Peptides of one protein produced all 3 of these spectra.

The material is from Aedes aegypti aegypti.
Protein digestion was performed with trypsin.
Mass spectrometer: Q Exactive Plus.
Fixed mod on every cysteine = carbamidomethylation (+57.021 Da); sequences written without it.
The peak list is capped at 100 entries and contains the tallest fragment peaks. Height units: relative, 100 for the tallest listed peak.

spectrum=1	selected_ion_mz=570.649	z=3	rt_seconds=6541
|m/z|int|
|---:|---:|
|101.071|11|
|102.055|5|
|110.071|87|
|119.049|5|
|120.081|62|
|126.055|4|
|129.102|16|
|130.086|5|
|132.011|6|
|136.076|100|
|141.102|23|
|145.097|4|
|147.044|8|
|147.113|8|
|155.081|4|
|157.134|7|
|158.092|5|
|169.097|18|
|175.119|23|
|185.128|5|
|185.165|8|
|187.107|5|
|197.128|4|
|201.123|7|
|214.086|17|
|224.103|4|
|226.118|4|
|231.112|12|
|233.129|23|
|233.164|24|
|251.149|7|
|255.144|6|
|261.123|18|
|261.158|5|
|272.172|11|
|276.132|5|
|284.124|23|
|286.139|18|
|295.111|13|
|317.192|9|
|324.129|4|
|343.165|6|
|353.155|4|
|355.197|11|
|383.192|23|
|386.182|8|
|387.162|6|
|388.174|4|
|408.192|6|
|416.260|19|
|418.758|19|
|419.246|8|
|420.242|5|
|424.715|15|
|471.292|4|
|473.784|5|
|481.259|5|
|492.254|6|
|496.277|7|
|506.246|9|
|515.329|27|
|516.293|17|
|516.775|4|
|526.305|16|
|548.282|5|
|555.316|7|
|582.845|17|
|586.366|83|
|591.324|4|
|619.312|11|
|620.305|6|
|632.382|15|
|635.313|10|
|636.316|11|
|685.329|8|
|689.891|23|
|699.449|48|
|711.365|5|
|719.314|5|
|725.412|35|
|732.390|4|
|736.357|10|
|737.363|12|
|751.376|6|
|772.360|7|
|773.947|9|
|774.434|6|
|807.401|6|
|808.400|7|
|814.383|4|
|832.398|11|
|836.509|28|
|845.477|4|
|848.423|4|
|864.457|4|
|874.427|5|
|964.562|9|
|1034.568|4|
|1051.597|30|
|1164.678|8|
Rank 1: YPADVISQHLAVVAAR
Estimated probability: 0.99
Fragment ions: 101.071 is imm Q, 110.071 is imm H, 136.076 is imm Y, 141.102 is int PA-CO, 157.134 is int LA-CO, 158.092 is y1-NH3+, 169.097 is int PA, 175.119 is y1+, 185.128 is int LA, 201.123 is int IS, 233.129 is a2+, 251.149 is int HL, 261.123 is b2+, 284.124 is int PAD, 286.139 is int ADV, 317.192 is y3+, 353.155 is int SQH, 383.192 is int PADV, 416.260 is y4+, 418.758 is y8++, 496.277 is int PADVI, 506.246 is b9++, 515.329 is y5+, 516.293 is y15+++, 526.305 is y10++, 582.845 is y11++, 586.366 is y6+, 632.382 is y12++, 689.891 is y13++, 699.449 is y7+, 725.412 is y14++, 836.509 is y8+, 874.427 is b8+, 964.562 is y9+, 1034.568 is y10-NH3+, 1051.597 is y10+, 1164.678 is y11+

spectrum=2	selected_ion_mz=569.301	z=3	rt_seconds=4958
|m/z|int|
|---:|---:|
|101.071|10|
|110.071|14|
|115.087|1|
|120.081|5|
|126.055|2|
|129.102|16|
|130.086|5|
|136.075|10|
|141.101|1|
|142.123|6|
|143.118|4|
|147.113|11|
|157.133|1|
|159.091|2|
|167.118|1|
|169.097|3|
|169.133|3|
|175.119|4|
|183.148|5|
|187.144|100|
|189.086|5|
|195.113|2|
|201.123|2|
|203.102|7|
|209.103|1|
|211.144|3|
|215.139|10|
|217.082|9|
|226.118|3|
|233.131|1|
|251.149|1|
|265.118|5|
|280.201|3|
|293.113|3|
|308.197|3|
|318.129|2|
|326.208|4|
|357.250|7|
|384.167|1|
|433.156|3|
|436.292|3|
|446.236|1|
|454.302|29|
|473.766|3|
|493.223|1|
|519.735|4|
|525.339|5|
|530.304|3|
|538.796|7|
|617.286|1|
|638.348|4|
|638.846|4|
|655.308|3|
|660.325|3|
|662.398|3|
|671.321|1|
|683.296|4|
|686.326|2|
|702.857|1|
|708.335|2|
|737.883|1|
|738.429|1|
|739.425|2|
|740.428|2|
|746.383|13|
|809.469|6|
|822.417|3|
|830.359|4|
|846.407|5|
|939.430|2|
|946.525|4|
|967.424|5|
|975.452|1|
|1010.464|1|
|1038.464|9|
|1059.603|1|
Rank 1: TISETDLHFHAPPIK
Estimated probability: 0.99
Fragment ions: 110.071 is imm H, 120.081 is imm F, 129.102 is y1-H2O+, 130.086 is y1-NH3+, 141.101 is int AP-CO, 147.113 is y1+, 167.118 is int PP-CO, 169.097 is int AP, 183.148 is int PI-CO, 187.144 is a2+, 189.086 is int SE-CO, 195.113 is int PP, 201.123 is int IS, 209.103 is int HA, 211.144 is int PI, 215.139 is b2+, 217.082 is int SE, 251.149 is int LH, 308.197 is int PPI, 318.129 is int SET, 357.250 is y3+, 433.156 is int SETD, 436.292 is y4-H2O+, 454.302 is y4+, 473.766 is y8++, 525.339 is y5+, 530.304 is y9++, 638.348 is y11++, 638.846 is y11++ 13C, 662.398 is y6+, 746.383 is y13++, 809.469 is y7+, 946.525 is y8+, 1059.603 is y9+

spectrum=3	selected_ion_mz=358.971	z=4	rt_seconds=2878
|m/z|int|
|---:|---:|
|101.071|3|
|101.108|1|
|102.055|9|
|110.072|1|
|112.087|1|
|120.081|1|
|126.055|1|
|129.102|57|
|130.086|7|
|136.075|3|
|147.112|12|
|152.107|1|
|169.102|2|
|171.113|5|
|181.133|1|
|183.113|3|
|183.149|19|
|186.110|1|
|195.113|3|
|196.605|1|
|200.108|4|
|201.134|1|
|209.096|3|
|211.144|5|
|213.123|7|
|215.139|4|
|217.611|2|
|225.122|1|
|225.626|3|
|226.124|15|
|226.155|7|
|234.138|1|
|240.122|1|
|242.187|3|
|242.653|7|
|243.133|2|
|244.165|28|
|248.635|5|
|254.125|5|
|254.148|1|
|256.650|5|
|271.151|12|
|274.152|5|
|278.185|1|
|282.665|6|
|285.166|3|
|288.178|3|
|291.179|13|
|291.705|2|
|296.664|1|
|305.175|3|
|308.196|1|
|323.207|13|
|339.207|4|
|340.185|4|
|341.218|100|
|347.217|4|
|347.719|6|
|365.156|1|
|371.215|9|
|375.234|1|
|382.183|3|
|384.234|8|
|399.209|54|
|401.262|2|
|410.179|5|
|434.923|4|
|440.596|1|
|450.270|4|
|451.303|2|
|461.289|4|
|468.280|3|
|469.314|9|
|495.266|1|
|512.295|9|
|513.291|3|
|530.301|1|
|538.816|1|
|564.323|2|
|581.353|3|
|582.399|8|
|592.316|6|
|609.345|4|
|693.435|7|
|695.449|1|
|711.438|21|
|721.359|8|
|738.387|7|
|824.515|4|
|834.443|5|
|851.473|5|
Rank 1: LNRQPIELKPPK
Estimated probability: 0.99
Fragment ions: 101.071 is imm Q, 101.108 is imm K, 102.055 is imm E, 112.087 is imm R-NH3, 129.102 is y1-H2O+, 130.086 is y1-NH3+, 147.112 is y1+, 171.113 is y3++, 183.149 is int PI-CO, 195.113 is int PP, 211.144 is int PI, 215.139 is int IE-CO, 225.122 is int IE-H2O, 226.155 is y2-H2O+, 242.187 is int LK, 243.133 is int IE, 244.165 is y2+, 256.650 is b4++, 271.151 is int NR, 285.166 is int RQ, 291.705 is y5++, 296.664 is b5-NH3++, 305.175 is b5++, 323.207 is y3-H2O+, 340.185 is int PIE, 341.218 is y3+, 347.217 is y6-H2O++, 384.234 is b3+, 399.209 is int NRQ, 440.596 is y11+++, 451.303 is y4-H2O+, 461.289 is y8++, 468.280 is int ELKP, 469.314 is y4+, 495.266 is b4-NH3+, 512.295 is b4+, 581.353 is a5+, 582.399 is y5+, 592.316 is b5-NH3+, 609.345 is b5+, 693.435 is y6-H2O+, 711.438 is y6+, 824.515 is y7+, 834.443 is b7-NH3+, 851.473 is b7+

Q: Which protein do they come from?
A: AAEL008797-PA (AaeL_AAEL008797, A0A1S4FKT8).

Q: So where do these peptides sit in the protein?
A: YPADVISQHLAVVAAR (107-122), TISETDLHFHAPPIK (125-139), LNRQPIELKPPK (158-169).

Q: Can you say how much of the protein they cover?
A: In residues: 43 of 301, or 14%.